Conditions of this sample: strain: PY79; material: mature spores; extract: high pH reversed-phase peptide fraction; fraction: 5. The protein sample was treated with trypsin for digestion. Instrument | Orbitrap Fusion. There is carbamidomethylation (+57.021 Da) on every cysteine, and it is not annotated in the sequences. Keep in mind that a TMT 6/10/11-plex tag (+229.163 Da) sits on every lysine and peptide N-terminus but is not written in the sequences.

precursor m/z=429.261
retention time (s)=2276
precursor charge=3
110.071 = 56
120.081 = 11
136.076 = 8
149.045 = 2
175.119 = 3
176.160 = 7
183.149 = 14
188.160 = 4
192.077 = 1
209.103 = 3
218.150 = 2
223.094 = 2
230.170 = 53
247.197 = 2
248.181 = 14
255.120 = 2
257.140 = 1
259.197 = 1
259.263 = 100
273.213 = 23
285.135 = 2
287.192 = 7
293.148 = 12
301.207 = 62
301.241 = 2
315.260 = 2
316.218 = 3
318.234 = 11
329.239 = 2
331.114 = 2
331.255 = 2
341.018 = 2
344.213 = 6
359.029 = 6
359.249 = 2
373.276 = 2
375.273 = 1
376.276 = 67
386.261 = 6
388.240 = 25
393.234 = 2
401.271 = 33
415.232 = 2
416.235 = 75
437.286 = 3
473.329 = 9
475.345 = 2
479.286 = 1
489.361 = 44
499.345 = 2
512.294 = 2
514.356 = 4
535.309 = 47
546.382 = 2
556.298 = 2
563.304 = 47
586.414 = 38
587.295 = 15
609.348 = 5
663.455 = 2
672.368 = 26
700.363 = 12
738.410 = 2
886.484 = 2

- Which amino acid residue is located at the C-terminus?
  The residue is lysine (K).

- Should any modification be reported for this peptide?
  No modifications to list.

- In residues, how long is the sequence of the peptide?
  7 residues long.

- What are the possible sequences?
  GEFHPIK (secure, 98%)

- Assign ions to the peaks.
  y1 (376.276), y2 (489.361), y3 (586.414), b1 (287.192), b2 (416.235), b3 (563.304), b4 (700.363), y1-NH3 (359.249), a1 (259.197), a2 (388.240), a3 (535.309), a4 (672.368), FH-CO internal (257.140), FH internal (285.135), imm(H) (110.071), imm(F) (120.081), whole tag (230.170)

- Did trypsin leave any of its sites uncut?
  Missed sites: 0.

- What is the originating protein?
  Carboxypeptidase 1 (ypwA, P50848), residues 448 to 454.

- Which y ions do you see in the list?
  y1, y2 and y3.